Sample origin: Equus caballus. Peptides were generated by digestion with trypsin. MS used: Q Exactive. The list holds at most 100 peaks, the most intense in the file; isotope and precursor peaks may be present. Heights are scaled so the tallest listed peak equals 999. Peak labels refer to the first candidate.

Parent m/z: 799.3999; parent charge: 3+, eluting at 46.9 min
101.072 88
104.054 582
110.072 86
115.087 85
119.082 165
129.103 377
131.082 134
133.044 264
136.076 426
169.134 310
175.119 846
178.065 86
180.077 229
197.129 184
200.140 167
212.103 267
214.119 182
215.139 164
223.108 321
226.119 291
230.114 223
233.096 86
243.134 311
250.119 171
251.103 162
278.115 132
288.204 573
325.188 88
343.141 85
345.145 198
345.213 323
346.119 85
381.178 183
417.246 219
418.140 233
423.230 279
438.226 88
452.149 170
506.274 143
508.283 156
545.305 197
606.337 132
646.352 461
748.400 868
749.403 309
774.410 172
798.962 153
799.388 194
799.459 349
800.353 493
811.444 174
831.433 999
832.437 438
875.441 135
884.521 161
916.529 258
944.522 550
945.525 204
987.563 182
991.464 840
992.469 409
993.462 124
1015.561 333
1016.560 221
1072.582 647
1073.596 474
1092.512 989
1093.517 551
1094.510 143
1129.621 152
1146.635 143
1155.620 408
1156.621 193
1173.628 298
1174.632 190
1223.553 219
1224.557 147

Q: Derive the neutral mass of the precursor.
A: 2395.178 Da [(m/z − 1.00728) × 3].

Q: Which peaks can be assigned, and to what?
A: 175.119 y1 +R; 288.204 y2 +I; 417.246 y3 +E; 545.305 y4 +Q; 646.352 y5 +T; 774.410 y6 +Q; 831.433 y7 +G; 991.464 y8 +C[+57.0215]; 1092.512 y9 +T; 1223.553 y10 +M; 251.103 b2 +SY; 506.274 b4 +VR; 748.400 b6 +LE; 423.230 b7++ +P; 944.522 b8 +V; 1015.561 b9 +A; 508.283 b9++; 1072.582 b10 +G; 1173.628 b11 +T; 233.096 b2-H2O; 1155.620 b11-H2O; 223.108 a2; 916.529 a8; 987.563 a9; 169.134 internal-PV-CO; 197.129 internal-PV; 212.103 internal-QT-H2O; 215.139 internal-LE-CO; 230.114 internal-QT; 243.134 internal-LE; 325.188 internal-PVAG; 346.119 internal-C[+57.0215]GQ; 101.072 immonium Q; 104.054 immonium M; 133.044 immonium C(cam); 136.076 immonium Y; 749.403 b6 isotope; 832.437 y7 isotope; 945.525 b8 isotope; 992.469 y8 isotope; 1016.560 b9 isotope; 1093.517 y9 isotope; 1156.621 b11-H2O isotope; 1174.632 b11 isotope; 1224.557 y10 isotope

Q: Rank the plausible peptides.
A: SYVRLEPVAGTMTC[+57.0215]GQTQEIR
ID confidence: 0.99
Competing matches: none

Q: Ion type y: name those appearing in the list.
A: y1, y2, y3, y4, y5, y6, y7, y8, y9 and y10.

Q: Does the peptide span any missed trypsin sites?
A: The sequence shows 1: after R4.